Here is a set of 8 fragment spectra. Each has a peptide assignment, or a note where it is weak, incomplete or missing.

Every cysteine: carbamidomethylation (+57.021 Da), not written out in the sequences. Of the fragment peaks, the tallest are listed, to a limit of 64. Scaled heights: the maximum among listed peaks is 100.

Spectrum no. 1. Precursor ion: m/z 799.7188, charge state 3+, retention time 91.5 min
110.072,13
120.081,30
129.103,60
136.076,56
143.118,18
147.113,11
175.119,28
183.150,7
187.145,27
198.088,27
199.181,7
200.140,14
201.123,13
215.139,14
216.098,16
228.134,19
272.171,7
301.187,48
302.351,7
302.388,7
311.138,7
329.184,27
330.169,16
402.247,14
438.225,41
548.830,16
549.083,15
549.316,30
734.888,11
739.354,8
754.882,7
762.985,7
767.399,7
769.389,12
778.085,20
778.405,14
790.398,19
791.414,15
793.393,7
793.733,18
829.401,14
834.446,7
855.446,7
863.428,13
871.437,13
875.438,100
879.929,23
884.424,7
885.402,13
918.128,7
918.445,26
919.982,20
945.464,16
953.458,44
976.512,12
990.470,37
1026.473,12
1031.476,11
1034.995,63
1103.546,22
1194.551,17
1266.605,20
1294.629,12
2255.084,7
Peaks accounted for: y8+ 875.438, y17++ 1034.995, imm(Y) 136.076, a4+ 301.187, y16++ 953.458, y8++ 438.225, y9+ 990.470, imm(F) 120.081, y5+ 549.316, y1+ 175.119, b4+ 329.184, b3-H2O+ 198.088, y15++ 879.929, y10+ 1103.546, y11+ 1266.605, internal-GAV 228.134, prec-H2O+++ 793.733, b3+ 216.098, y4+ 402.247, b11+ 1294.629, y17-NH3++ 1026.473, y13++ 754.882, internal-YF 311.138
Candidate sequences:
  ASGIYFYSNKYLDPNDFGAVR (0.99)
Mass error: -3.8 ppm

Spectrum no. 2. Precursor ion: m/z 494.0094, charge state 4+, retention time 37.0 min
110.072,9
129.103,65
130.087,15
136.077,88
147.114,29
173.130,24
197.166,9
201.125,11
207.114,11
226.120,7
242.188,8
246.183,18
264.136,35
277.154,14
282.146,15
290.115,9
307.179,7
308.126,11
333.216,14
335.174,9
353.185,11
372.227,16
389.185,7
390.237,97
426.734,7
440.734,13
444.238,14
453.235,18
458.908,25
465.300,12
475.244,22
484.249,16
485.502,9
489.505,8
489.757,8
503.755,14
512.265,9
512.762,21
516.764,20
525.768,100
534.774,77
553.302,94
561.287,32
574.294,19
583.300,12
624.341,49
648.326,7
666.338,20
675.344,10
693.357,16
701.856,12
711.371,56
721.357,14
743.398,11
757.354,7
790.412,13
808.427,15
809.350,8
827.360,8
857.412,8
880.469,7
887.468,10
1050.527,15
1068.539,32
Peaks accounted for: b10-H2O++ 525.768, y4+ 390.237, y5+ 553.302, imm(Y) 136.077, b10++ 534.774, y1-H2O+ 129.103, y7+ 711.371, y6+ 624.341, internal-PPS-H2O 264.136, b10+ 1068.539, y1+ 147.114, internal-LS-CO 173.130, b9-H2O++ 475.244, b13-H2O++ 666.338, b11-H2O++ 574.294, y2+ 246.183, b9++ 484.249, y7-H2O+ 693.357, y4-H2O+ 372.227, y1-NH3+ 130.087, b10-H2O+ 1050.527, y8+ 808.427, internal-PPS 282.146, y5++ 277.154, y3+ 333.216, y9-H2O++ 444.238, y8-H2O+ 790.412, b8++ 440.734, b11++ 583.300, b14-H2O++ 701.856, internal-YGS 308.126, b7+ 743.398, internal-LS 201.125, internal-PPSA 353.185, b13++ 675.344, y9-H2O+ 887.468, internal-YGS-H2O 290.115, imm(H) 110.072, prec-H2O++++ iso1 489.757, prec-H2O++++ 489.505, y17-H2O++ 857.412, b2+ 242.188, y15-H2O++ 757.354
Candidate sequences:
  KLSLEGDHSTPPSAYGSVK (0.99)
Mass error: +9.3 ppm

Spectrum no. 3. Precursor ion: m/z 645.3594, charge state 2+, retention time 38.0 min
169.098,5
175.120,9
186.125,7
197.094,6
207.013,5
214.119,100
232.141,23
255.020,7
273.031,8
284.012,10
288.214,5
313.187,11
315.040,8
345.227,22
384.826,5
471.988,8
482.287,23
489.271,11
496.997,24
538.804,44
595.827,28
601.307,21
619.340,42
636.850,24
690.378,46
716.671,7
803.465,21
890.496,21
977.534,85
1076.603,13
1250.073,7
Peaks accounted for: b2+ 214.119, y9+ 977.534, y6+ 690.378, y10++ 538.804, y5+ 619.340, y11++ 595.827, prec-NH3++ 636.850, y4+ 482.287, y2+ 232.141, y3+ 345.227, y7+ 803.465, y8+ 890.496, y10+ 1076.603, y9++ 489.271, b3+ 313.187, y1+ 175.120, a2+ 186.125, b2-NH3+ 197.094
Candidate sequences:
  VNVSSLAHHLGR (0.99)
Mass error: +3.3 ppm

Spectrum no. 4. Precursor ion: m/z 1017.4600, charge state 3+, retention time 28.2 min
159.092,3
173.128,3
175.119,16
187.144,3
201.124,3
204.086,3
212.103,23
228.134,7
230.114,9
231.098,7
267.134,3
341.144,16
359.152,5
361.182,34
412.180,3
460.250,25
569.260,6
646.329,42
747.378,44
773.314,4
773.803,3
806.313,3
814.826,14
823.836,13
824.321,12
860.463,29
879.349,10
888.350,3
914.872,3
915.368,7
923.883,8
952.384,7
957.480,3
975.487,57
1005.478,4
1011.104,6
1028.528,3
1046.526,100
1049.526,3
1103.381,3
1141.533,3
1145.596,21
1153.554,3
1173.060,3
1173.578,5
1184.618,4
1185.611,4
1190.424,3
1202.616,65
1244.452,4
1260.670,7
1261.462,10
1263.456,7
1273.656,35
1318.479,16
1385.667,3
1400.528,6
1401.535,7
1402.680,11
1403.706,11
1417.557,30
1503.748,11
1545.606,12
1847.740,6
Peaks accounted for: y9+ 1046.526, y11+ 1202.616, y8+ 975.487, y6+ 747.378, y5+ 646.329, y12+ 1273.656, y3+ 361.182, y7+ 860.463, y4+ 460.250, internal-QT-H2O 212.103, y10+ 1145.596, y1+ 175.119, y14+ 1503.748, internal-QT 230.114, internal-VQ 228.134, internal-TE 231.098, imm(W) 159.092, y13-NH3+ 1385.667, y8-H2O+ 957.480
Candidate sequences:
  PCAAPN[Deamidated]EGFCSAGVQTEAGVADLTWVGER (0.80)
  PCAAPNEGFCSAGVQTEAGVADLTWVGER picked at isotope +1 (0.10)
  PCAAPNEGFCSAGVQ[Deamidated]TEAGVADLTWVGER (0.10)

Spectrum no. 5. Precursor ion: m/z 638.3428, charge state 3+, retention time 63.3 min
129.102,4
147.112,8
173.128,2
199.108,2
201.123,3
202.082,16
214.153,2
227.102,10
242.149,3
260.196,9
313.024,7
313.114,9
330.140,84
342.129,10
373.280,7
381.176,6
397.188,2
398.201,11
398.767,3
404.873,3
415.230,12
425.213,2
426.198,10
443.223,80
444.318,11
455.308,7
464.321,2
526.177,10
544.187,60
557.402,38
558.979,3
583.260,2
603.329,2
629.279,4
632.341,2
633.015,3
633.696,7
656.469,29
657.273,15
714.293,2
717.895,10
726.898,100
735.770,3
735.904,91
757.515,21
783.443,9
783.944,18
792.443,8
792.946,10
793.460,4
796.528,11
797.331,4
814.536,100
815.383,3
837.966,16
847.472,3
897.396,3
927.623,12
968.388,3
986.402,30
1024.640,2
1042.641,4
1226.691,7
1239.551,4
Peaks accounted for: y14-H2O++ 726.898, y8+ 814.536, y14++ 735.904, b3+ 330.140, b4+ 443.223, internal-PEDSD 544.187, y5+ 557.402, b9+ 986.402, y6+ 656.469, y7+ 757.515, b2+ 202.082, internal-PEDSDL 657.273, a4+ 415.230, y9+ 927.623, y4+ 444.318, y8-H2O+ 796.528, internal-PED 342.129, y15++ iso1 792.946, internal-PE 227.102, b4-NH3+ 426.198, y15-H2O++ 783.443, b3-NH3+ 313.114, y2+ 260.196, y1+ 147.112, y15++ 792.443, y9-H2O++ 455.308, y12-H2O+ 1226.691, y3+ 373.280, y1-H2O+ 129.102, y10+ 1042.641, b12-H2O+ 1239.551, b9-H2O+ 968.388, y8-H2O++ 398.767, internal-QI 242.149, y16-H2O++ 847.472, internal-TV 201.123, b4-H2O+ 425.213, internal-TV-CO 173.128, internal-QI-CO 214.153, prec-H2O+++ 632.341, y10-H2O+ 1024.640, internal-PE-CO 199.108
Candidate sequences:
  SNQIPEDSDLGTVIALIK (0.99)
Mass error: -4.6 ppm

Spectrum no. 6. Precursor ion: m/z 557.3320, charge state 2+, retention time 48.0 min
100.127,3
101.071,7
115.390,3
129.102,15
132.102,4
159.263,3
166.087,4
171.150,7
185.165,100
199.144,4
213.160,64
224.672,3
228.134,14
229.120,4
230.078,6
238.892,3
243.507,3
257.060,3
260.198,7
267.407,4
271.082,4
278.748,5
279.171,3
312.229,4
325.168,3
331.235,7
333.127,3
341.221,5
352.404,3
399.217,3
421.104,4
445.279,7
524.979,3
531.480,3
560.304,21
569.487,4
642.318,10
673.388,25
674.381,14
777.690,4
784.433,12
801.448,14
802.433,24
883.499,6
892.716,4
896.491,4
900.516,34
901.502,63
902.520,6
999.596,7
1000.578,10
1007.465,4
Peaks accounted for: a2+ 185.165, b2+ 213.160, y8+ 901.502, y6+ 673.388, y7+ 802.433, y5+ 560.304, y7-H2O+ 784.433, y9+ 1000.578, internal-VV-CO 171.150, y2+ 260.198, y4+ 445.279, y3+ 331.235, internal-DN 230.078, y8-H2O+ 883.499, internal-VV 199.144, y1+ 132.102, internal-VE 229.120, b3+ 312.229
Candidate sequences:
  LVVEIDNAKL (0.65)
  LVVQ[Deamidated]IDNAKL (0.20)

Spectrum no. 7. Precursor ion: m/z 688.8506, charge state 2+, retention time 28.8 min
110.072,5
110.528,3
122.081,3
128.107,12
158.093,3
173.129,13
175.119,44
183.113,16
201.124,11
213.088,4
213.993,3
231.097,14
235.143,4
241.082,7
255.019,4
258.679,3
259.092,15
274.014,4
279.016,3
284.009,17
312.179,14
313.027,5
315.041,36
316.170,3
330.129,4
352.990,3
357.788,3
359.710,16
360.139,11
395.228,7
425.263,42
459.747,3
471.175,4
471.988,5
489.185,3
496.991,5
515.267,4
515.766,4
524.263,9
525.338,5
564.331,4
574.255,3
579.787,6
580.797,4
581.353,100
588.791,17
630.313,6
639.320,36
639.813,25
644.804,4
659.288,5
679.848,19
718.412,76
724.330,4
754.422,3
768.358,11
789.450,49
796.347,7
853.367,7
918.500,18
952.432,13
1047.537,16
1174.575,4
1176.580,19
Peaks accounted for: y5+ 581.353, y6+ 718.412, y7+ 789.450, y1+ 175.119, y3+ 425.263, y11++ 639.320, prec-H2O++ 679.848, y10+ 1176.580, y8+ 918.500, y10++ 588.791, b2-H2O+ 183.113, y6++ 359.710, y9+ 1047.537, internal-Q[Deamidated]E 259.092, internal-TQ[Deamidated] 231.097, y2+ 312.179, a2+ 173.129, b9+ 952.432, b2+ 201.124, a7+ 768.358, internal-TQ[Deamidated]E 360.139, y9++ 524.263, b7+ 796.347, internal-Q[Deamidated]E-H2O 241.082, b8+ 853.367, y7++ 395.228, y10-H2O++ 579.787, y11-H2O++ 630.313, imm(H) 110.072, b6+ 659.288, internal-TQ[Deamidated]-H2O 213.088, y5-NH3+ 564.331, y9-NH3++ 515.766, y9-H2O++ 515.267, internal-EEA 330.129, internal-TQ[Deamidated]EE 489.185, y8++ 459.747, y1-NH3+ 158.093
Candidate sequences:
  VTQ[Deamidated]EEAHGVLHR (0.99)
Mass error: +1.6 ppm

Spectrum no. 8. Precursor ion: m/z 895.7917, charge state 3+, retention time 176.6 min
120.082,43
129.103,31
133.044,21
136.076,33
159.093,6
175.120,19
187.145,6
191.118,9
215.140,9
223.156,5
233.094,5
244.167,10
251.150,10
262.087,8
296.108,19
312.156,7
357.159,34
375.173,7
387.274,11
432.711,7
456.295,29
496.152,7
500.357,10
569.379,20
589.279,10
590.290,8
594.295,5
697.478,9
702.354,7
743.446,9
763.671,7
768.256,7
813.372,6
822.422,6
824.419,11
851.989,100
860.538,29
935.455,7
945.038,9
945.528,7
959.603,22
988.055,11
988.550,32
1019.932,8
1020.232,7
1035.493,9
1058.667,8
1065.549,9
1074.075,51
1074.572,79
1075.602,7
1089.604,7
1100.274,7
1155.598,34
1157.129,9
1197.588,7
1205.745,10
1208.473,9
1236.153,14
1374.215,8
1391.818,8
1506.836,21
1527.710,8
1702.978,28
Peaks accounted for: y14++ 851.989, y19++ iso1 1074.572, y19++ 1074.075, imm(F) 120.082, b3-H2O+ 357.159, y20++ 1155.598, imm(Y) 136.076, y17++ iso1 988.550, y7+ 860.538, y4+ 456.295, y14+ 1702.978, y8+ 959.603, imm(C(cam)) 133.044, y12+ 1506.836, y5+ 569.379, y1+ 175.120, y17++ 988.055, y10+ 1205.745, b2+ 215.140, y6+ 697.478, y19-NH3++ 1065.549, y11+ 1391.818, y9+ 1058.667, internal-TC 262.087, b3+ 375.173, internal-PVD 312.156, internal-CYGD 496.152, a2+ 187.145, imm(W) 159.093
Candidate sequences:
  LTCYGDSGQPVDWFVVYKLPALR picked at isotope +1 (0.90)

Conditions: Taxon: Homo sapiens. MS/MS fragmentation: HCD.